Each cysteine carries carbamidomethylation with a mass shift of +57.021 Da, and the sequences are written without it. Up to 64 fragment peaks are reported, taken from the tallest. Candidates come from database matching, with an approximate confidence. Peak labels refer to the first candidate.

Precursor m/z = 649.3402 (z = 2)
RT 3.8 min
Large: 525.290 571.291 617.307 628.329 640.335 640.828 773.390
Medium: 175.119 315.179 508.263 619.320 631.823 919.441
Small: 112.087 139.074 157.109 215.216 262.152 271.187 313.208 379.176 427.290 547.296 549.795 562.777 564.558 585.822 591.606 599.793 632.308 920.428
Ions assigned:
112.087 → R-NH3 immonium
157.109 → y1-H2O+
175.119 → y1+
262.152 → y2+
313.208 → b2+
508.263 → b4-NH3+
525.290 → b4+
547.296 → y4+
562.777 → y9-NH3++
571.291 → y9++
640.335 → p-H2O++
640.828 → p-NH3++
773.390 → y6+
Assignment: RRPDPERESR
P(correct): 0.99
Could also be: nothing close
Theoretical neutral mass: 1296.6647 Da
Mass error: +0.9 ppm
Matched intensity: 58%
Bond coverage: 6 of 9
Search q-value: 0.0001
From protein: HTH cro/C1-type domain-containing protein (FRAAL1014, Q0RRY6)
Position in protein: 74-83
Neutral mass: 1296.666 Da
Order not shown by the fragments: P3-D4, P5-E6, R7-E8

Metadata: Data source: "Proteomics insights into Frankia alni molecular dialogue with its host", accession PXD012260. The biological material was derived from Frankia alni ACN14a. Proteins were cut into peptides with trypsin. Acquisition was done on Q Exactive.